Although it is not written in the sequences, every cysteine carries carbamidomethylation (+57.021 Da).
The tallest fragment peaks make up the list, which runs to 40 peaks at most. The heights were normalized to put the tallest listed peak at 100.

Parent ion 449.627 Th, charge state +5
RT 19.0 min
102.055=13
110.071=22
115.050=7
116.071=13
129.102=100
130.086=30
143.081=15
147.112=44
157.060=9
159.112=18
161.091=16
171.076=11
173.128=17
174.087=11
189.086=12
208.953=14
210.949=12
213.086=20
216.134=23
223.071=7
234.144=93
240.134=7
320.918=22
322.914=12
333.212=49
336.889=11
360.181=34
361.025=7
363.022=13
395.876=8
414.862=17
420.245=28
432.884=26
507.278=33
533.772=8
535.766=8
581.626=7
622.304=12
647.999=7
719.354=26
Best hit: NSTSLKEKEHNKEPDSSVSK (0.90)
Modified residues: none | Calculated monoisotopic mass: 2243.1030 Da | Matched intensity: 69% | Backbone bonds with an ion: 8 of 19 | Species: Homo sapiens | Neutral mass: 2243.099 Da
Peak assignments: 102.055 (imm E); 110.071 (imm H); 129.102 (y1-H2O); 130.086 (y1-NH3); 147.112 (y1); 161.091 (int ST-CO); 171.076 (int ST-H2O); 174.087 (a2); 189.086 (int ST); 213.086 (int PD); 216.134 (y2-H2O); 234.144 (y2); 333.212 (y3); 360.181 (y7++); 420.245 (y4); 507.278 (y5); 622.304 (y6); 647.999 (y17+++); 719.354 (y7)

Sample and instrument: The sample analysed here came from Homo sapiens. Experimental condition: method: strong cation exchange fractionation; extract: strong cation exchange peptide fraction; fraction: SCX fraction X. The protease here was trypsin. Fragmentation type: HCD.